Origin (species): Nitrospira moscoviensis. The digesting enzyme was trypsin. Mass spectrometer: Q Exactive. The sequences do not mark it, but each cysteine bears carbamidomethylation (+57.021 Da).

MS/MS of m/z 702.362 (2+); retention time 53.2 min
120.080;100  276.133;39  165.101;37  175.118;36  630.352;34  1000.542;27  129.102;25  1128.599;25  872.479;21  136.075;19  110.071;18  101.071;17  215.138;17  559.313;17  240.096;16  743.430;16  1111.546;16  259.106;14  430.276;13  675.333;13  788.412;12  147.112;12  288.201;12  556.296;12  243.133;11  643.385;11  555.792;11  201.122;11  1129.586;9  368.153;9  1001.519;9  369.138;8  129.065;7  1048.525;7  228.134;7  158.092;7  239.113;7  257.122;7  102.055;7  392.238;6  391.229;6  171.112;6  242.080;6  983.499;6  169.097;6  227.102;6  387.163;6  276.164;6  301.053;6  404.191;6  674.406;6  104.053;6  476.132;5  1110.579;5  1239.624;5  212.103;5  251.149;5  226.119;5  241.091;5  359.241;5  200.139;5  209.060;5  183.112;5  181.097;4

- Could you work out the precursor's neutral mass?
  1402.709 Da, from (m/z − 1.00728) × 2.

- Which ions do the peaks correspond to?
  175.118 y1 +R, 288.201 y2 +L, 359.241 y3 +A, 430.276 y4 +A, 559.313 y5 +E, 630.352 y6 +A, 743.430 y7 +L, 872.479 y8 +E, 1000.542 y9 +Q, 1128.599 y10 +Q, 276.133 b2 +FQ, 404.191 b3 +Q, 158.092 y1-17, 983.499 y9-17, 1110.579 y10-18, 555.792 y10-18^2, 556.296 y10-17^2, 1239.624 y11-17, 259.106 b2-17, 387.163 b3-17, 215.138 int. EL-28, 243.133 int. EL, 257.122 int. QQ, 101.071 imm Q, 102.055 imm E, 120.080 imm F

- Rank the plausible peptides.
  FQQQELAEAALR
P(correct): 0.99
Other contenders: none

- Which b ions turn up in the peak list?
  b2 and b3.

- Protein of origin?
  DNA repair protein RecN (recN, A0A0K2GA97), residues 194 to 205.

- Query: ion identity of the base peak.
  The ion observed at m/z 120.080 is imm F. It represents the immonium ion of phenylalanine.

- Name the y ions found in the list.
  y1, y2, y3, y4, y5, y6, y7, y8, y9 and y10.